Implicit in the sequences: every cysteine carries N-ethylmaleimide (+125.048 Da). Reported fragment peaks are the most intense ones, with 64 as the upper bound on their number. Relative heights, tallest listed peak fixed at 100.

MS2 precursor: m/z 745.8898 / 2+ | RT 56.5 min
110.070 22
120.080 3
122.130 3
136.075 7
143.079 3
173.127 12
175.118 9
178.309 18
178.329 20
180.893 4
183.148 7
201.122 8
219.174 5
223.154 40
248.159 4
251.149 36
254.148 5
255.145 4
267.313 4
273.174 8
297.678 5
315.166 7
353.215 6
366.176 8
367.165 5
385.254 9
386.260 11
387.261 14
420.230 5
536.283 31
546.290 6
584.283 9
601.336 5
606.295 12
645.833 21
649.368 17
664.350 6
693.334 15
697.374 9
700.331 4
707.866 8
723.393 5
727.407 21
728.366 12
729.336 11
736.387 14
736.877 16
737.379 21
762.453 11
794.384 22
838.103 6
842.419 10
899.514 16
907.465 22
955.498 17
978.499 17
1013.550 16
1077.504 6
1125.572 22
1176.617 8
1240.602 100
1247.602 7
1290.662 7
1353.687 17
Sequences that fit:
#1 SINYNHLLPTRY (0.99)
PTMs: none
Chemical formula: C68H103N19O19
Mass error: -1.8 ppm
Intensity explained: 29%
Neutral mass: 1489.765 Da
Order not fixed by the main ion series: S1-I2, P9-Y12
Fragment annotation:
* 110.070 = imm. H
* 136.075 = imm. Y
* 173.127 = a2+
* 201.122 = b2+
* 315.166 = b3+
* 536.283 = y4+
* 645.833 = y10++
* 649.368 = y5+
* 729.336 = b6+
* 737.379 = prec-NH3++
* 762.453 = y6+
* 842.419 = b7+
* 899.514 = y7+
* 955.498 = b8+
* 1013.550 = y8+
* 1176.617 = y9+
* 1290.662 = y10+

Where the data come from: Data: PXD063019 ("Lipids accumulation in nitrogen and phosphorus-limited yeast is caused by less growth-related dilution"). Species in the dataset: Yarrowia lipolytica and Rhodotorula toruloides. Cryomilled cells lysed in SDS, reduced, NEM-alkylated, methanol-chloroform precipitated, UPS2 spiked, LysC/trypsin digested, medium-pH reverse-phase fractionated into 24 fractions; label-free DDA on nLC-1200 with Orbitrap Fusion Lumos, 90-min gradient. Experimental condition: strain: IFO0880; material: cells; method: label-free data-dependent acquisition, Orbitrap Fusion Lumos. Proteins were cut into peptides with trypsin. The peptide ions were fragmented by HCD.